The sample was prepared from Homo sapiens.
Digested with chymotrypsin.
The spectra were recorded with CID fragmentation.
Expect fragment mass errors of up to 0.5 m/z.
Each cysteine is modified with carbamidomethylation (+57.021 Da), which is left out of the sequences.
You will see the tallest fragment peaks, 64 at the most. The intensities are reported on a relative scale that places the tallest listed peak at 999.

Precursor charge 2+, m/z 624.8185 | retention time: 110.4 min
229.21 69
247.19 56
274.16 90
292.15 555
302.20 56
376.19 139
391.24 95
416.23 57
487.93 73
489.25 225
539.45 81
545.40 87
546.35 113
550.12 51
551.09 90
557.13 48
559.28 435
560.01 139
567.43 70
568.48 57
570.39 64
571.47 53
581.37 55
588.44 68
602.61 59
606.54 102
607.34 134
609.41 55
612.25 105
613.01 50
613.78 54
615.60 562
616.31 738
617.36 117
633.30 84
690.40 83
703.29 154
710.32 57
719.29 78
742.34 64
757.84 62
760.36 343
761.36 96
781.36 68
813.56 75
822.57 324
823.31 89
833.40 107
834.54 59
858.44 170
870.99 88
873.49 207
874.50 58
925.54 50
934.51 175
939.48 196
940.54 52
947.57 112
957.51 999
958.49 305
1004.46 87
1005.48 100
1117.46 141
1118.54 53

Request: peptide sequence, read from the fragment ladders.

The precursor is at m/z 624.8185, its charge is 2+, and its neutral mass is 1247.622 Da.

Take water plus a proton (19.018) as the start and read the y series from the C-terminus:
y2 292.15: +273.13 = a gap that could be C(+57.02) + L/I, or S + W
y3 391.24: +99.09 = V
y5 559.28: +168.04 = a gap that could be A + P
y6 616.31: +57.03 = G
y7 703.29: +86.98 = S
y8 760.36: +57.07 = G
y9 873.49: +113.13 = L/I
From the end of the y ladder to the whole peptide (MH+): 375.14 = a stretch that the mass alone does not identify

b series, read from the N-terminus, beginning at a proton (1.007):
b2 247.19: +246.18 = a gap that could be D + M, or F + V, or M(+15.99) + V
b3 376.19: +129.00 = E
b4 489.25: +113.06 = L/I
b5 546.35: +57.10 = G
b6 633.30: +86.95 = S
b7 690.40: +57.10 = G
b9 858.44: +168.04 = a gap that could be A + P
b10 957.51: +99.07 = V
b11 1117.46: +159.95 = C(+57.02)
Delta (MH+ - H2O - last b): 113.16 = L/I

These steps get as far as (246.18 Da)ELGSG(168.04 Da)VCL, leaving the gaps open. Any L could be I.

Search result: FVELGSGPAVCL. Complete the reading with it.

The gap of 246.18 is FV, calculated 246.137.
The gap of 168.04 is PA, calculated 168.090.
Peptide mass: 1247.622 Da (calculated).

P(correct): 0.99
Assigned peaks: 292.15 (y2+), 391.24 (y3+), 559.28 (y5+), 616.31 (y6+), 703.29 (y7+), 760.36 (y8+), 873.49 (y9+), 247.19 (b2+), 376.19 (b3+), 489.25 (b4+), 546.35 (b5+), 633.30 (b6+), 690.40 (b7+), 858.44 (b9+), 957.51 (b10+), 1117.46 (b11+), 274.16 (y2-H2O+), 742.34 (y8-H2O+), 229.21 (b2-H2O+), 939.48 (b10-H2O+), 615.60 (precursor-H2O++), 617.36 (y6+ isotope), 761.36 (y8+ isotope), 874.50 (y9+ isotope), 940.54 (b10-H2O+ isotope), 958.49 (b10+ isotope), 1118.54 (b11+ isotope)